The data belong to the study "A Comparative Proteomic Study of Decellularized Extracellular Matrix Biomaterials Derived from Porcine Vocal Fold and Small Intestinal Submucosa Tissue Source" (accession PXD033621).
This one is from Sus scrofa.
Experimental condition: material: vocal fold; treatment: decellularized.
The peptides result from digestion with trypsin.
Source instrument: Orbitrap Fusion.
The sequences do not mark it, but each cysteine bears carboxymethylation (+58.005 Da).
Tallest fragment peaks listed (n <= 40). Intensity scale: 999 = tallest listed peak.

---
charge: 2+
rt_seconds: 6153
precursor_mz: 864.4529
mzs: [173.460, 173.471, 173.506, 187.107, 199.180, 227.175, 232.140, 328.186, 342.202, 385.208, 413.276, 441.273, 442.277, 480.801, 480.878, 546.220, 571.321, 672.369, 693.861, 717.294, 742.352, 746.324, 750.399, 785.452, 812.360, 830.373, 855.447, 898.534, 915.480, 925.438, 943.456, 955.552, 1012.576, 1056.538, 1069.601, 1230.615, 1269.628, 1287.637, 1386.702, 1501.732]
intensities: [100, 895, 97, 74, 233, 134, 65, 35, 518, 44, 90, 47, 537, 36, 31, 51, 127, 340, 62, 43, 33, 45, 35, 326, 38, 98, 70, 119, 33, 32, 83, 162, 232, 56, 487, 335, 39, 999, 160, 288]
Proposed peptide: ILDVGCGGGLLTEPLGR
Confidence: 0.99
Close rivals: none close
Mods: only the fixed ones
Matched intensity: 80%
Bond coverage: 13 of 16
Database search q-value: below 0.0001
Peak labels: [(1287.64, "y_13"), (442.28, "y_4"), (342.20, "b_3"), (1069.60, "y_11"), (672.37, "y_6"), (1230.62, "y_12"), (785.45, "y_7"), (1501.73, "y_15"), (199.18, "a_2"), (1012.58, "y_10"), (955.55, "y_9"), (1386.70, "y_14"), (227.18, "b_2"), (571.32, "y_5"), (898.53, "y_8"), (830.37, "b_9"), (413.28, "a_4"), (943.46, "b_10"), (855.45, "parent-H2O(2+)"), (232.14, "y_2"), (693.86, "y_14(2+)"), (1056.54, "b_11"), (441.27, "b_4"), (385.21, "int LDVG"), (1269.63, "y_13-H2O"), (812.36, "b_9-H2O"), (328.19, "int LDV"), (925.44, "b_10-H2O")]